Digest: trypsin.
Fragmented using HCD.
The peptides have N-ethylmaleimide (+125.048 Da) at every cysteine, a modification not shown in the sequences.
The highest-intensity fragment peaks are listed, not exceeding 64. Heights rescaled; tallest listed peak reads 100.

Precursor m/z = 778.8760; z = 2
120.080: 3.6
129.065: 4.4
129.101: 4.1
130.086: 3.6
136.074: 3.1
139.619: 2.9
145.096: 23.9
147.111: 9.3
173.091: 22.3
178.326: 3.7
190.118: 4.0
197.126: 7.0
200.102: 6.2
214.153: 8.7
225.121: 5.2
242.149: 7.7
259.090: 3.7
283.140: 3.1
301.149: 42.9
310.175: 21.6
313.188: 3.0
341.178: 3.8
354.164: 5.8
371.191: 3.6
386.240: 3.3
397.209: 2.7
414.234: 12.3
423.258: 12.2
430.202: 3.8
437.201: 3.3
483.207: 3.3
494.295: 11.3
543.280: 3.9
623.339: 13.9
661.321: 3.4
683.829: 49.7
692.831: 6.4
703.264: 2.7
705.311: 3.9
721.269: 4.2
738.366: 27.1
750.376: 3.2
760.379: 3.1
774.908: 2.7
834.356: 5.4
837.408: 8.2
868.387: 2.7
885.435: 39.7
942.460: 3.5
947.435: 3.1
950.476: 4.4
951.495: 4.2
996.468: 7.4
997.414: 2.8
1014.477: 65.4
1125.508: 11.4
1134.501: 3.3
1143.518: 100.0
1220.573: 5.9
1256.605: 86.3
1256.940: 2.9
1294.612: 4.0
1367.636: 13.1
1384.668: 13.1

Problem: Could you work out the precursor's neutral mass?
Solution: A neutral mass of 1555.737 Da follows from (m/z − 1.00728) × 2.

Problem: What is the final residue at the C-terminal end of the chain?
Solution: Lysine (K)

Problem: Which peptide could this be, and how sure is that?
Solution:
* TAQLEEFDEALYK - very high

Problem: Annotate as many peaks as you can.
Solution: y1 at 147.111, y2 at 310.175, y3 at 423.258, y4 at 494.295, y5 at 623.339, y6 at 738.366, y7 at 885.435, y8 at 1014.477, y9 at 1143.518, y10 at 1256.605, y11 at 1384.668, y11 2+ at 692.831, b2 at 173.091, b3 at 301.149, b4 at 414.234, b5 at 543.280, b10 at 1134.501, y1-H2O at 129.101, y1-NH3 at 130.086, y8-H2O at 996.468, y9-H2O at 1125.508, y11-NH3 at 1367.636, y11-H2O 2+ at 683.829, b3-H2O at 283.140, b4-NH3 at 397.209, a2 at 145.096, a4 at 386.240, int(AQ) at 200.102, int(QL-CO) at 214.153, int(QL) at 242.149, int(EE) at 259.090, int(AQL) at 313.188, int(QLE) at 371.191, Imm-F at 120.080, Imm-Y at 136.074

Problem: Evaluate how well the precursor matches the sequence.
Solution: Expected m/z 778.8776; deviation -2.0 ppm.

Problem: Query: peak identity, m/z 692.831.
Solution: m/z 692.831 corresponds to y11 2+, i.e. the last 11 residues (QLEEFDEALYK), charge 2+.

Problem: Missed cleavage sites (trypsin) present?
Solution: Zero missed sites.

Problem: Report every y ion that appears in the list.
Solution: y1, y2, y3, y4, y5, y6, y7, y8, y9, y10 and y11.